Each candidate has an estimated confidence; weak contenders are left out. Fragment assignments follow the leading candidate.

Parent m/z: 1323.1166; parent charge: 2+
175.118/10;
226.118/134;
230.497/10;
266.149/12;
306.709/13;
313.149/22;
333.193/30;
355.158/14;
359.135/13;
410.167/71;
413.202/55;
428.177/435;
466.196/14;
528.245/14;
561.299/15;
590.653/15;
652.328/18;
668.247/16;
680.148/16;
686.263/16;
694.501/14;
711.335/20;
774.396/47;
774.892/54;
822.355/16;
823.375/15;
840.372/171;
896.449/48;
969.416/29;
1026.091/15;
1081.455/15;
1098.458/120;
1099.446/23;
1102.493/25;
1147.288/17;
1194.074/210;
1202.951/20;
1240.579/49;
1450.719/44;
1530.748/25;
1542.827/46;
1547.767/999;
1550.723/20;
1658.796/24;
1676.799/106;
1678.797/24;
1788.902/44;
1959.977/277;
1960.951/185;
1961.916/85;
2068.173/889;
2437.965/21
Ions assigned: 333.193 (y2), 561.299 (y4), 896.449 (y7), 1240.579 (y10), 1450.719 (y12), 1547.767 (y13), 774.396 (y13²⁺), 1676.799 (y14), 1959.977 (y17), 1194.074 (y21²⁺), 686.263 (b6), 969.416 (b9), 1098.458 (b10), 1530.748 (y13-NH3), 1658.796 (y14-H2O), 466.196 (b4-H2O), 668.247 (b6-H2O), 226.118 (int. PQ), 313.149 (int. PQS), 355.158 (int. EPQ), 413.202 (int. PSVE), 428.177 (int. PQSD), 652.328 (int. PPLSQE), 774.892 (y13²⁺+i)
Peptide: EEPQSDPSVEPPLSQETFSDLWK
Certainty: probable, 90%
Competing matches: none found
Elemental formula: C117H173N27O43; Calculated monoisotopic mass: 2644.2181 Da; Share of listed intensity explained: 60%; Precursor neutral mass: 2644.219 Da; Order not shown by the fragments: P3-D6, P7-V9, P12-L13, S14-E16, T17-S19, D20-L21, W22-K23

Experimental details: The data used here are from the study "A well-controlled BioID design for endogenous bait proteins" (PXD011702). Taxonomy: Homo sapiens. The sample: strain: HCT116; material: cells; treatment: doxorubicin and biotin; dose: doxorubicin 1 µM; biotin 50 µM; time: 24 h; medium: McCoy's 5A with dialyzed FBS; extract: streptavidin enrichment of biotinylated proteins. Proteins were proteolysed with trypsin. Instrument | Q Exactive. Note that fragments of known charge are reported as if singly charged.